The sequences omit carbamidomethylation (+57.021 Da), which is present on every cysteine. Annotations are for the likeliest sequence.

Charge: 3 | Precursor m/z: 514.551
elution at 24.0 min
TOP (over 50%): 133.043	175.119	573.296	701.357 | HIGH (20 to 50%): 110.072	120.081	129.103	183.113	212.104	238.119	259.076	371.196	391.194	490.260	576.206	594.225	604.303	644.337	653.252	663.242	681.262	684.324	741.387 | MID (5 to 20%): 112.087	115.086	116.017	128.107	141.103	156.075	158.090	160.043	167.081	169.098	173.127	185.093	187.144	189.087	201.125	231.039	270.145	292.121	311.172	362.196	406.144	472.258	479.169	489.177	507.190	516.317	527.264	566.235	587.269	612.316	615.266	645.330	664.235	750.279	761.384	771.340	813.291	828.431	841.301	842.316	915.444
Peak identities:
175.119 y1 +R
391.194 y3 +SE
490.260 y4 +V
604.303 y5 +N
701.357 y6 +P
259.076 b2 +M(ox)E(-h2o)
406.144 b3 +F
507.190 b4 +T
594.225 b5 +S
681.262 b6 +S
841.301 b7 +C
158.090 y1-NH3
472.258 y4-H2O
587.269 y5-NH3
684.324 y6-NH3
489.177 b4-H2O
576.206 b5-H2O
663.242 b6-H2O
813.291 a7
189.087 internal TS
212.104 internal PN
311.172 internal PNV
112.087 imm R-NH3
120.081 imm F
133.043 imm C(cam)
Peptide candidates:
1. M(ox)E(-h2o)FTSSCPNVSER (0.90)
Elemental formula: C62H96N18O24S2 | Intensity explained: 52% | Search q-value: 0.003 | Precursor neutral mass: 1540.631 Da

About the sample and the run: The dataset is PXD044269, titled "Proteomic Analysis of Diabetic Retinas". Sampled organism(s): Mus musculus. Sample details: strain: C57BL/6J; material: retina; extract: global proteome (no glycan enrichment). Peptides were produced with trypsin as the protease. Instrument = LTQ Orbitrap Velos; fragmentation = HCD.